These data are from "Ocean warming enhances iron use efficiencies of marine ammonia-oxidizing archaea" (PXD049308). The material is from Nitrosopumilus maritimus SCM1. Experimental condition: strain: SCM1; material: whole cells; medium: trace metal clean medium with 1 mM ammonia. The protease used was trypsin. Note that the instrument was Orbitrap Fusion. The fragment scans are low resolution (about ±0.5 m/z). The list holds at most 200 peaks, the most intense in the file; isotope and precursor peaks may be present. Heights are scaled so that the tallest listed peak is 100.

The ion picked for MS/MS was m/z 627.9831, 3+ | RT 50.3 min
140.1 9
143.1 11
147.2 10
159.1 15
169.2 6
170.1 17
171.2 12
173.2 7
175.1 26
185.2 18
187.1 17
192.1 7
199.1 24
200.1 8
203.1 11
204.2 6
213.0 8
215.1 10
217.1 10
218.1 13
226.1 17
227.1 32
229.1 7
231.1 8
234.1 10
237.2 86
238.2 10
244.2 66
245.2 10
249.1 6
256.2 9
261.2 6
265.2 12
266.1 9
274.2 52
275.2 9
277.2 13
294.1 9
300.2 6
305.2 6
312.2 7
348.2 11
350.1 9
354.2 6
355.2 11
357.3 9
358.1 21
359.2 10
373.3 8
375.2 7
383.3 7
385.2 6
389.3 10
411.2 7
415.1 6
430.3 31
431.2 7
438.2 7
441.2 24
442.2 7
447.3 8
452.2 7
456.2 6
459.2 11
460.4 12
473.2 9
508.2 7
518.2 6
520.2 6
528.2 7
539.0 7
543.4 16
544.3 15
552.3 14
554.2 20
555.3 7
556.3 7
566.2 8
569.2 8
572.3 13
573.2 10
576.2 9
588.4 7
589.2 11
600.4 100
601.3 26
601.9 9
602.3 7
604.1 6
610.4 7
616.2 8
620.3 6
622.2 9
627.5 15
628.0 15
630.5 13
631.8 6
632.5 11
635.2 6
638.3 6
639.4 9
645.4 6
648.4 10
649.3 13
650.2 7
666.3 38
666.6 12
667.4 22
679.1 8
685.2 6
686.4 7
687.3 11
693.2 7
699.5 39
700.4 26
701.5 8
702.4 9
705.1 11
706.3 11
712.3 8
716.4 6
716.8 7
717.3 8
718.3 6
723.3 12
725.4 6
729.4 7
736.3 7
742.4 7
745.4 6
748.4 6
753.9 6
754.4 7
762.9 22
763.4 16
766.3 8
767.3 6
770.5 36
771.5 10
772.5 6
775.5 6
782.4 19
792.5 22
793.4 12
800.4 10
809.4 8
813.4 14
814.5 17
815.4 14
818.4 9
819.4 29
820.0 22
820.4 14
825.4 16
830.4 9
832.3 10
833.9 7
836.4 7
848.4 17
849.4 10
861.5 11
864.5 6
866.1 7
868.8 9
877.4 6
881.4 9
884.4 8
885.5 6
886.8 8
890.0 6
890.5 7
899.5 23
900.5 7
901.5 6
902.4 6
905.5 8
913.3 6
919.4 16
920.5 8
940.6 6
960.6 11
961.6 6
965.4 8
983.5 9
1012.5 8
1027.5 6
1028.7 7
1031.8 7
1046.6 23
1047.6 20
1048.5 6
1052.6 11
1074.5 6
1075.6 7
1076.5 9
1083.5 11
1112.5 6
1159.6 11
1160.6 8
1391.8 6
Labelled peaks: 147.2 (y1) | 244.2 (y2) | 373.3 (y3) | 430.3 (y4) | 543.4 (y5) | 600.4 (y6) | 699.5 (y7) | 770.5 (y8) | 899.5 (y9) | 1046.6 (y10) | 1159.6 (y11) | 1391.8 (y13) | 809.4 (y15 2+) | 265.2 (b2) | 723.3 (b6) | 836.4 (b7) | 983.5 (b8) | 1112.5 (b9) | 820.0 (b15 2+) | 818.4 (b7-H2O) | 237.2 (a2) | 431.2 (y4 iso1) | 601.3 (y6 iso1) | 771.5 (y8 iso1) | 900.5 (y9 iso1) | 1160.6 (y11 iso1)
Rank 1: TYPEMTIFEAVGLGEPK (prob. 99%)
Modifications: none | Molecular formula: C86H132N18O27S | Precursor mass error: +2.4 ppm | Cleavages seen: 13 of 16 | Source protein: Ig family protein (Nmar_0231, A9A2Z9) | Organism: Nitrosopumilus maritimus